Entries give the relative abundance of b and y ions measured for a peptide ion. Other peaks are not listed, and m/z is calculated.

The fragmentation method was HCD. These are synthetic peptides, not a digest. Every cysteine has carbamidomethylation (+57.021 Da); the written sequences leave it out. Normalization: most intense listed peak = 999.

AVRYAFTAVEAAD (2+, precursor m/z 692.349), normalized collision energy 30
<peaks>
mass=134.045, height=120 "y(1)"
mass=171.113, height=60 "b(2)"
mass=205.082, height=370 "y(2)"
mass=276.119, height=120 "y(3)"
mass=327.214, height=50 "b(3)"
mass=405.162, height=60 "y(4)"
mass=405.219, height=90 "b(7)(2+)"
mass=440.737, height=619 "b(8)(2+)"
mass=490.277, height=579 "b(4)"
mass=504.230, height=20 "y(5)"
mass=554.793, height=480 "b(10)(2+)"
mass=561.314, height=80 "b(5)"
mass=590.311, height=80 "b(11)(2+)"
mass=708.383, height=150 "b(6)"
mass=809.430, height=200 "b(7)"
mass=880.468, height=999 "b(8)"
mass=979.536, height=559 "b(9)"
mass=1108.579, height=509 "b(10)"
mass=1179.616, height=200 "b(11)"
mass=1213.585, height=10 "y(11)"
</peaks>

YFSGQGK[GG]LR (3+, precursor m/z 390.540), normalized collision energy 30
<peaks>
mass=175.119, height=270 "y(1)"
mass=265.674, height=70 "y(3)(2+)"
mass=288.203, height=500 "y(2)"
mass=294.185, height=40 "y(4)(2+)"
mass=311.139, height=140 "b(2)"
mass=358.214, height=80 "y(5)(2+)"
mass=386.725, height=60 "y(6)(2+)"
mass=398.171, height=20 "b(3)"
mass=430.241, height=80 "y(7)(2+)"
mass=455.193, height=20 "b(4)"
mass=503.775, height=20 "y(8)(2+)"
mass=530.341, height=390 "y(3)"
mass=587.362, height=999 "y(4)"
mass=715.421, height=240 "y(5)"
mass=772.442, height=310 "y(6)"
mass=859.474, height=210 "y(7)"
</peaks>

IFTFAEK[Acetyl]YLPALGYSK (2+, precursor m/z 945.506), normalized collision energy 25
<peaks>
mass=147.113, height=30 "y(1)"
mass=234.145, height=110 "y(2)"
mass=261.160, height=150 "b(2)"
mass=362.207, height=150 "b(3)"
mass=397.208, height=50 "y(3)"
mass=454.230, height=230 "y(4)"
mass=509.276, height=20 "b(4)"
mass=567.314, height=100 "y(5)"
mass=580.313, height=70 "b(5)"
mass=638.351, height=30 "y(6)"
mass=709.356, height=60 "b(6)"
mass=735.404, height=999 "y(7)"
mass=764.906, height=50 "y(13)(2+)"
mass=815.430, height=60 "y(14)(2+)"
mass=848.488, height=360 "y(8)"
mass=879.461, height=100 "b(7)"
mass=1011.551, height=490 "y(9)"
mass=1042.524, height=150 "b(8)"
mass=1155.609, height=120 "b(9)"
mass=1181.656, height=230 "y(10)"
mass=1310.699, height=280 "y(11)"
mass=1323.698, height=10 "b(11)"
mass=1381.736, height=250 "y(12)"
mass=1528.805, height=80 "y(13)"
mass=1629.852, height=60 "y(14)"
</peaks>